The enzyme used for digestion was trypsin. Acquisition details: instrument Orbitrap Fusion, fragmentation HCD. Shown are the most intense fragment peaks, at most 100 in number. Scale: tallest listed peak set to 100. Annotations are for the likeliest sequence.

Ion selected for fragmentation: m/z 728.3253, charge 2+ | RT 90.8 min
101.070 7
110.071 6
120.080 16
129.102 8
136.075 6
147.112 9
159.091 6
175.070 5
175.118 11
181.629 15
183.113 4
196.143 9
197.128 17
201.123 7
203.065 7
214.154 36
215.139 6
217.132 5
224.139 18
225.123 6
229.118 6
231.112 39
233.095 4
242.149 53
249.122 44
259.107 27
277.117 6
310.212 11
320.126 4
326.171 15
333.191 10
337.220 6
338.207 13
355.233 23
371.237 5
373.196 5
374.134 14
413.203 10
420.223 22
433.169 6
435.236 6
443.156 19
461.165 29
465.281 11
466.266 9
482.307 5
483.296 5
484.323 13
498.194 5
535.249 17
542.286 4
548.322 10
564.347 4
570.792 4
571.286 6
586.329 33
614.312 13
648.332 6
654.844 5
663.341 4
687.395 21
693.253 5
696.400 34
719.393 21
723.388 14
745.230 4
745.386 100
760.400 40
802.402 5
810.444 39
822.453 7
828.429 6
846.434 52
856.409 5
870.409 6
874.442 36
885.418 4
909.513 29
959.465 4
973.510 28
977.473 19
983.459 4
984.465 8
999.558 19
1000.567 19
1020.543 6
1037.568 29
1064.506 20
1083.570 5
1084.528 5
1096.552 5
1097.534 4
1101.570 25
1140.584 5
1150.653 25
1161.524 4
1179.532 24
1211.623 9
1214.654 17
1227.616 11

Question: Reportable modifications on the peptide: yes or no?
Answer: No.

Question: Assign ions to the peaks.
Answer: y1 = 147.11, y2 = 333.19, y3 = 420.22, y4 = 535.25, y5 = 648.33, y6 = 745.39, y6++ = 373.20, y7 = 846.43, y8 = 977.47, y9 = 1064.51, y10 = 1179.53, b2 = 277.12, y1-H2O = 129.10, y7-H2O = 828.43, y8-H2O = 959.47, y10-H2O = 1161.52, b2-H2O = 259.11, b3-H2O = 374.13, b4-H2O = 461.17, b6-H2O = 693.25, a2 = 249.12, SMT internal = 320.13, PLD internal = 326.17, PLDS internal = 413.20, imm(F) = 120.08, imm(W) = 159.09

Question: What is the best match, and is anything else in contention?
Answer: EFDSMTPLDSWK
Match confidence: 99%

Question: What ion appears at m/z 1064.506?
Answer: The identity of the m/z 1064.506 peak is y9: the last 9 residues (SMTPLDSWK), charge 1+.